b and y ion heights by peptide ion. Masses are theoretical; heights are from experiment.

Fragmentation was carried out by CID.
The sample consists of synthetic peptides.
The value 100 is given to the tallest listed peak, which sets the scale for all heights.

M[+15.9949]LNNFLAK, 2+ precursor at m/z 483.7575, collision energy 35
peak 147.113 / 6.0 y1
peak 218.150 / 24.0 y2
peak 261.127 / 20.0 b2
peak 296.676 / 1.0 y5^2
peak 331.234 / 12.0 y3
peak 375.170 / 6.0 b3
peak 489.213 / 4.0 b4
peak 592.345 / 19.0 y5
peak 636.281 / 8.0 b5
peak 706.388 / 100.0 y6
peak 749.365 / 10.0 b6
peak 819.472 / 10.0 y7
peak 820.402 / 12.0 b7

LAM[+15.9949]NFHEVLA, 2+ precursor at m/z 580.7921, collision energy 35
peak 203.139 / 10.0 y2
peak 430.192 / 4.0 b7^2
peak 479.726 / 34.0 b8^2
peak 524.250 / 2.0 y9^2
peak 536.268 / 100.0 b9^2
peak 568.309 / 2.0 y5
peak 730.334 / 2.0 b6
peak 829.420 / 3.0 y7
peak 958.445 / 46.0 b8
peak 976.456 / 3.0 y8
peak 1047.493 / 2.0 y9
peak 1071.529 / 2.0 b9

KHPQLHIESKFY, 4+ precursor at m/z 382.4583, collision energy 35
peak 182.081 / 4.0 y1
peak 266.161 / 3.0 b2
peak 328.519 / 2.0 b8^3
peak 329.150 / 2.0 y2
peak 363.214 / 11.0 b3
peak 371.211 / 4.0 b6^2
peak 393.705 / 8.0 y6^2
peak 421.224 / 100.0 y10^3
peak 466.910 / 3.0 y11^3
peak 518.777 / 3.0 y8^2
peak 544.277 / 6.0 y4
peak 631.332 / 2.0 y10^2
peak 673.319 / 4.0 y5

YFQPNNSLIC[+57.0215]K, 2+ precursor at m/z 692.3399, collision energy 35
peak 307.143 / 5.0 y2
peak 311.139 / 8.0 b2
peak 420.228 / 4.0 y3
peak 439.198 / 18.0 b3
peak 533.312 / 2.0 y4
peak 537.274 / 15.0 y9^2
peak 610.808 / 1.0 y10^2
peak 620.344 / 2.0 y5
peak 734.387 / 1.0 y6
peak 848.429 / 1.0 y7
peak 945.482 / 100.0 y8
peak 1073.541 / 8.0 y9
peak 1077.536 / 4.0 b9
peak 1237.567 / 2.0 b10

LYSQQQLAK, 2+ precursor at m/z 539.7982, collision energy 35
peak 218.150 / 4.6 y2
peak 277.155 / 26.1 b2
peak 331.234 / 6.2 y3
peak 364.187 / 4.6 b3
peak 401.725 / 9.2 y7^2
peak 459.293 / 9.2 y4
peak 483.256 / 16.9 y8^2
peak 492.245 / 4.6 b4
peak 587.351 / 7.7 y5
peak 620.304 / 4.6 b5
peak 715.410 / 9.2 y6
peak 748.362 / 3.1 b6
peak 802.442 / 100.0 y7
peak 861.446 / 7.7 b7
peak 932.484 / 10.8 b8
peak 965.505 / 3.1 y8

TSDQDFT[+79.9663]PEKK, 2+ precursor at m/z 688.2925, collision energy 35
peak 275.208 / 35.0 y2
peak 304.114 / 11.0 b3
peak 341.662 / 2.0 y5^2
peak 404.250 / 5.0 y3
peak 415.196 / 1.0 y6^2
peak 432.173 / 6.0 b4
peak 501.303 / 100.0 y4
peak 536.739 / 17.0 y8^2
peak 547.199 / 35.0 b5
peak 594.253 / 45.0 y9^2
peak 615.240 / 2.0 b10^2
peak 637.769 / 9.0 y10^2
peak 682.317 / 1.0 y5
peak 694.268 / 3.0 b6
peak 829.386 / 44.0 y6
peak 875.282 / 3.0 b7
peak 944.412 / 22.0 y7
peak 1072.471 / 6.0 y8
peak 1101.377 / 19.0 b9
peak 1187.498 / 7.0 y9
peak 1229.472 / 20.0 b10

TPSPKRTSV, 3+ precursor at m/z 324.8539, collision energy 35
peak 199.108 / 4.0 b2
peak 286.140 / 1.0 b3
peak 344.211 / 3.0 y6^2
peak 387.727 / 28.0 y7^2
peak 428.238 / 5.0 b8^2
peak 436.253 / 100.0 y8^2

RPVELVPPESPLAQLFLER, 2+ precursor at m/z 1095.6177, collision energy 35
peak 482.272 / 9.0 b4
peak 564.314 / 2.0 y4
peak 595.356 / 10.0 b5
peak 677.398 / 12.0 y5
peak 693.393 / 2.0 b13^2
peak 694.425 / 30.0 b6
peak 748.909 / 3.0 y13^2
peak 757.422 / 2.0 b14^2
peak 791.477 / 1.0 b7
peak 805.457 / 3.0 y6
peak 813.964 / 4.0 b15^2
peak 876.494 / 3.0 y7
peak 887.499 / 3.0 b16^2
peak 888.530 / 3.0 b8
peak 944.041 / 1.0 b17^2
peak 989.578 / 6.0 y8
peak 1017.573 / 27.0 b9
peak 1086.631 / 100.0 y9
peak 1104.605 / 3.0 b10
peak 1173.663 / 34.0 y10
peak 1302.705 / 2.0 y11
peak 1314.742 / 3.0 b12
peak 1385.779 / 4.0 b13
peak 1399.758 / 4.0 y12
peak 1496.811 / 49.0 y13
peak 1513.837 / 3.0 b14
peak 1595.879 / 6.0 y14
peak 1626.921 / 3.0 b15
peak 1708.963 / 10.0 y15
peak 1773.990 / 2.0 b16
peak 1838.006 / 3.0 y16
peak 1887.074 / 1.0 b17
peak 1937.074 / 3.0 y17

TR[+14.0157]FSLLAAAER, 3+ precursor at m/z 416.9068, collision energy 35
peak 136.589 / 2.0 b2^2
peak 175.119 / 5.0 y1
peak 188.103 / 1.0 y3^2
peak 223.622 / 10.0 y4^2
peak 253.640 / 2.0 b4^2
peak 259.140 / 48.0 y5^2
peak 272.172 / 2.0 b2
peak 304.162 / 19.0 y2
peak 310.182 / 6.0 b5^2
peak 315.682 / 27.0 y6^2
peak 366.724 / 88.0 b6^2
peak 372.224 / 13.0 y7^2
peak 375.199 / 71.0 y3
peak 402.242 / 100.0 b7^2
peak 437.761 / 59.0 b8^2
peak 446.236 / 76.0 y4
peak 473.279 / 20.0 b9^2
peak 489.274 / 2.0 y9^2
peak 506.272 / 3.0 b4
peak 517.273 / 72.0 y5
peak 537.801 / 4.0 b10^2
peak 574.333 / 1.0 y10^2
peak 619.356 / 21.0 b5
peak 630.357 / 4.0 y6
peak 732.440 / 27.0 b6
peak 743.441 / 1.0 y7
peak 803.477 / 6.0 b7